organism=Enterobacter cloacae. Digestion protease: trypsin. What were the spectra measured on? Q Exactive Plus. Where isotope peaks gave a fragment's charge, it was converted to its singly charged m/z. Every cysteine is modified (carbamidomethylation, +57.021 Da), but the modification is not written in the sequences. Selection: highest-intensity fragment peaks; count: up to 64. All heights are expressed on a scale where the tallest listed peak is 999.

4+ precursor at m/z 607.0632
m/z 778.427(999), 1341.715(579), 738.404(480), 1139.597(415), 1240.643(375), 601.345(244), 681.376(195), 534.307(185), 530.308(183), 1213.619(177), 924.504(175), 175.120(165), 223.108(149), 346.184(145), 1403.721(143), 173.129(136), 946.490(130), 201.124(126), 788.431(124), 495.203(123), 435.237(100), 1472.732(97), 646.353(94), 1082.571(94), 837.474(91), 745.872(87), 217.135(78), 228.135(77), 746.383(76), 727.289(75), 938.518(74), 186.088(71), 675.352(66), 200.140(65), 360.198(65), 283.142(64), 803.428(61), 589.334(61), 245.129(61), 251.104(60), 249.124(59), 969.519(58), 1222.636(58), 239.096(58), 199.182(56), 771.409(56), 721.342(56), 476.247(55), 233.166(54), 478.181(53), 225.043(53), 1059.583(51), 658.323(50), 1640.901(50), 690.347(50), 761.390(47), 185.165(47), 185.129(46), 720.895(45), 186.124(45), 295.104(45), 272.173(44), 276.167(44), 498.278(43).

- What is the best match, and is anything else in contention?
  GKDFLNLFSYTGSASVHAGLGGAR, probability 99%

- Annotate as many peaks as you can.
  y1 = 175.120; int. GGA = 186.088; b2 = 186.124; int. GLG = 228.135; b3-H2O = 283.142; y4 = 360.198; y11 2+ = 498.278; y6 = 530.308; y7 = 601.345; b6-NH3 = 658.323; b6 = 675.352; y8 = 738.404; y16 2+ = 745.872; b7-NH3 = 771.409; b7 = 788.431; y9 = 837.474; y10 = 924.504; y12 = 1082.571; y13 = 1139.597; y14-H2O = 1222.636; y14 = 1240.643; y15 = 1403.721; y16-H2O = 1472.732

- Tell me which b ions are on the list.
  b2, b6 and b7.

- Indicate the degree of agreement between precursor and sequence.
  Using the theoretical m/z of 607.0619, one obtains an error of +2.1 ppm.